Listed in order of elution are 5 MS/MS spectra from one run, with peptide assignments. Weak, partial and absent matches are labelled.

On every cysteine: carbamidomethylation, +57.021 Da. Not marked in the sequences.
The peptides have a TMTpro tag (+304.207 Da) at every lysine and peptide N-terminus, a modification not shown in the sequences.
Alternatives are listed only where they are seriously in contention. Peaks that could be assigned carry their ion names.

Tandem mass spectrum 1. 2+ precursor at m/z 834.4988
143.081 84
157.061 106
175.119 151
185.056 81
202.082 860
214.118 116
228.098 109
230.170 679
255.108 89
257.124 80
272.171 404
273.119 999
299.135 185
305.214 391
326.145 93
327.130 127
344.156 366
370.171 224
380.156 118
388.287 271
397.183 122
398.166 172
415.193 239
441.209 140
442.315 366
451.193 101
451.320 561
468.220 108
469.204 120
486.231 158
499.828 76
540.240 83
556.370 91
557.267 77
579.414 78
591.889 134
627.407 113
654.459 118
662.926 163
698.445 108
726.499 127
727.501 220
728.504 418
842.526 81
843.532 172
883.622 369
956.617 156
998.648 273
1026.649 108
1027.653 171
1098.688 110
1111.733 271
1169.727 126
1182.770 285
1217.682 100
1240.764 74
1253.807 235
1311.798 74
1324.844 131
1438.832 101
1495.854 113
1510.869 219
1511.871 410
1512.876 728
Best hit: no peptide assigned
Precursor neutral mass: 1666.983 Da

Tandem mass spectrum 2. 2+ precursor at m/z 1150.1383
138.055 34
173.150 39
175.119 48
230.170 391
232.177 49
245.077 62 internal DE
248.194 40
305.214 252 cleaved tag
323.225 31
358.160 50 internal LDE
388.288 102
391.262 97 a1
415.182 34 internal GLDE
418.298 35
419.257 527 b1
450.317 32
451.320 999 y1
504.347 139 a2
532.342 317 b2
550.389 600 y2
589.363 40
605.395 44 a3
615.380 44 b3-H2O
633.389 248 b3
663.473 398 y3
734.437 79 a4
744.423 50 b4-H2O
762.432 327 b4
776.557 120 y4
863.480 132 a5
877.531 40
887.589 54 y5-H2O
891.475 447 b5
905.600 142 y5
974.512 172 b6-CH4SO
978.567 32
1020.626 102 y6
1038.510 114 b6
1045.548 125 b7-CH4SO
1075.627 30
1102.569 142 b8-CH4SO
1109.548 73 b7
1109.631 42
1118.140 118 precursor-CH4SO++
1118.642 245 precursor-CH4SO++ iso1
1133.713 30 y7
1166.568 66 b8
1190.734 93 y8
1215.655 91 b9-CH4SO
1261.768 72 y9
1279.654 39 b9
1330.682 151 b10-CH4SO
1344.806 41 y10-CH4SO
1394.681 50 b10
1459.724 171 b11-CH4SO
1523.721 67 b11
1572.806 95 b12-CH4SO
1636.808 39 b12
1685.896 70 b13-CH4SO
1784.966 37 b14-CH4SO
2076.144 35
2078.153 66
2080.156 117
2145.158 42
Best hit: NLTEEM(ox)AGLDEIIVK [0.99]
Source protein: Myosin-7 (Myh7, Q91Z83) | Precursor neutral mass: 2298.262 Da

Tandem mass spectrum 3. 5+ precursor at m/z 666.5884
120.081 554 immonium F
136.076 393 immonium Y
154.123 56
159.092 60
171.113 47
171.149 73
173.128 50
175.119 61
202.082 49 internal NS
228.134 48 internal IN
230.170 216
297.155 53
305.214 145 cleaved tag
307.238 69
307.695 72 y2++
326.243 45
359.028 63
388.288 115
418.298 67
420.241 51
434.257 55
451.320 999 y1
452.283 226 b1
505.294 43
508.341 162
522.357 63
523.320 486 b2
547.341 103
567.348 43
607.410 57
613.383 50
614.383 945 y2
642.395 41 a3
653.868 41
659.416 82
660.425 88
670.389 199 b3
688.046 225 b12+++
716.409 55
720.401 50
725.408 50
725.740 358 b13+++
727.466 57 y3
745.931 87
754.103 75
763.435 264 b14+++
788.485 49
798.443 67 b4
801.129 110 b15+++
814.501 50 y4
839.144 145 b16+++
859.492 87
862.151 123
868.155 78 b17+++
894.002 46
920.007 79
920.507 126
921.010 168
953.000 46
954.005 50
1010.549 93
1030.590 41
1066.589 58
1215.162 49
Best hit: FAFQAEVNRMMKLIINSLYK [0.99]
Source protein: Endoplasmin (Hsp90b1, P08113) | Precursor neutral mass: 3327.906 Da

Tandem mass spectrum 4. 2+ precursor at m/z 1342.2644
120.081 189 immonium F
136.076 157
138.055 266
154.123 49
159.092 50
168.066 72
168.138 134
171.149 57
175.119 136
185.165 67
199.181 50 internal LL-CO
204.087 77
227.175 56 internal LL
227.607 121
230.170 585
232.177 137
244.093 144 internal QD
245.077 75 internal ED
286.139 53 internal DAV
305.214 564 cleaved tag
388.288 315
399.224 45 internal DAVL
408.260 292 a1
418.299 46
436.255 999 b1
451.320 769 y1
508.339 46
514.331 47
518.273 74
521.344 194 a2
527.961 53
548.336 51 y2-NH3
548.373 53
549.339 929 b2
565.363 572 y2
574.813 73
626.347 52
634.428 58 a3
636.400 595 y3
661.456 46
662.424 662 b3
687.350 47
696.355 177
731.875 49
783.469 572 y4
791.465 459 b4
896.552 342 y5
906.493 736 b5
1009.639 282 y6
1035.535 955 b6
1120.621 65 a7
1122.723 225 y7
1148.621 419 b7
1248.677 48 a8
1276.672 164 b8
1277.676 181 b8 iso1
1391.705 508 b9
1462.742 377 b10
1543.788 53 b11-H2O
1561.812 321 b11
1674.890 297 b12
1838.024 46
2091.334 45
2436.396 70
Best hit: MLLEDELQDAVLLLFANK [0.99]
Source protein: ADP-ribosylation factor 4 (Arf4, P61750) | Precursor neutral mass: 2682.514 Da

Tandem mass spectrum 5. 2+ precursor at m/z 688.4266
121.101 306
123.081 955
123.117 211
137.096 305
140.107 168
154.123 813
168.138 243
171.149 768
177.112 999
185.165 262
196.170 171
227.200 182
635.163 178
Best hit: no confident match
Precursor neutral mass: 1374.839 Da

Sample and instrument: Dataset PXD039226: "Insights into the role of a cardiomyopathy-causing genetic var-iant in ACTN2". Species: Mus musculus. The peptides come from proteins digested with trypsin. Source instrument: Q Exactive HF.